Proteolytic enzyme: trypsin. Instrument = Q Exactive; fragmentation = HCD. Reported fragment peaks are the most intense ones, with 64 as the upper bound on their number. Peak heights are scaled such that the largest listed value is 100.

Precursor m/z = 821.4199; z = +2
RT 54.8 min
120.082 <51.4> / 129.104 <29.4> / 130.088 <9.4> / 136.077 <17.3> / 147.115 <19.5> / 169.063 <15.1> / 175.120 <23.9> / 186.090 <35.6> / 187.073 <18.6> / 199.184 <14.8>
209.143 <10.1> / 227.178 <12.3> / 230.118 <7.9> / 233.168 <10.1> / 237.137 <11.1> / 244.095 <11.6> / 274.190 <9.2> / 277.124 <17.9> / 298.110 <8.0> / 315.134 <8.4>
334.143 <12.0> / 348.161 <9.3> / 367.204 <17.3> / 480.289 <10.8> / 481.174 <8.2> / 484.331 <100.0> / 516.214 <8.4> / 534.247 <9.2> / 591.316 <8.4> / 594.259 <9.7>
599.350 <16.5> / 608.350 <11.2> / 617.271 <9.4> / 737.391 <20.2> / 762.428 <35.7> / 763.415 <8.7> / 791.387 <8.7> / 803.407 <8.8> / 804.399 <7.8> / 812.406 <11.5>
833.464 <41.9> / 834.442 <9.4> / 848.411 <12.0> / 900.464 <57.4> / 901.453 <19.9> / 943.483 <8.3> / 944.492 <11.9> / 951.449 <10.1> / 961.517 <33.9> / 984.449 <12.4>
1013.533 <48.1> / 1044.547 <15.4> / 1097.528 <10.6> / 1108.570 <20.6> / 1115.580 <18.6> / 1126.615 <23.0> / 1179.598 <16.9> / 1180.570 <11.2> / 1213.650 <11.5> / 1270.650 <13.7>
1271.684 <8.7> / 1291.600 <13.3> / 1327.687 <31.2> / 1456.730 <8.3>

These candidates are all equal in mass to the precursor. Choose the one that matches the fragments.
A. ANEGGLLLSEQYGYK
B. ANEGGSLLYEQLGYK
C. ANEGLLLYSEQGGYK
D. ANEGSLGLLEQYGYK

ANEGGSLLYEQLGYK, option B. How many b and y ions does each candidate match? 8 for A, 15 for B, 8 for C and 9 for D.

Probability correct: 99%
Interpreted peaks: y1 147.115 | y3 367.204 | y4 480.289 | y5 608.350 | y6 737.391 | y7 900.464 | y8 1013.533 | y9 1126.615 | y10 1213.650 | y11 1270.650 | y12 1327.687 | y13 1456.730 | b2 186.090 | b3 315.134 | b6 516.214 | y1-H2O 129.104 | y1-NH3 130.088 | y5-NH3 591.316 | b2-NH3 169.063 | b3-NH3 298.110 | precursor-H2O(2+) 812.406 | internal EGG 244.095 | imm(Y) 136.077